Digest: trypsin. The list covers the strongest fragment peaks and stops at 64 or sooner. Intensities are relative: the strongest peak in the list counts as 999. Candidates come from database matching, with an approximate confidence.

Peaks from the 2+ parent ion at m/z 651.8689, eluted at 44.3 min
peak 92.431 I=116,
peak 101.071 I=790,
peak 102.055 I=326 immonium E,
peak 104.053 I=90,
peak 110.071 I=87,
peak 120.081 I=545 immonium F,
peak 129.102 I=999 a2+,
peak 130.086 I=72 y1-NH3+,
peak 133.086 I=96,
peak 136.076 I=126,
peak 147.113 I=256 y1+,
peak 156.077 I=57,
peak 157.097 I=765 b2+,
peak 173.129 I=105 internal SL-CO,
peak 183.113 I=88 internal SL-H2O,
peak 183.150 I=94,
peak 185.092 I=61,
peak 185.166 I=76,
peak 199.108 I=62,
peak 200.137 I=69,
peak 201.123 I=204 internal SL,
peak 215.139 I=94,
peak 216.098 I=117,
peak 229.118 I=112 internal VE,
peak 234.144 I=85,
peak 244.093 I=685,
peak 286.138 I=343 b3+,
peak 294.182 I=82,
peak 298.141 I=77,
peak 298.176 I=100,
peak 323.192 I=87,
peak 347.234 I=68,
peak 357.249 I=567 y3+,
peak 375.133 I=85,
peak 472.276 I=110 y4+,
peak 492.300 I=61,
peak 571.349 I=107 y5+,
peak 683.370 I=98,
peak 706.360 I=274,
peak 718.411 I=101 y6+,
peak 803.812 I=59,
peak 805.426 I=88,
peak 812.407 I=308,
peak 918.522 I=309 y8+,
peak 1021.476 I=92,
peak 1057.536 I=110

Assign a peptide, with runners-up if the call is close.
{"GVEVSLFVDPLK": "99%"}

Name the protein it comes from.
Pyridoxine 5'-phosphate synthase (pdxJ, A0A6F8EW83, Helicobacter pylori), residues 125 to 136.

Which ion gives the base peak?
At m/z 129.102: a2+, corresponding to the first 2 residues (GV), charge 1+, minus CO.

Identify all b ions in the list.
b2 and b3.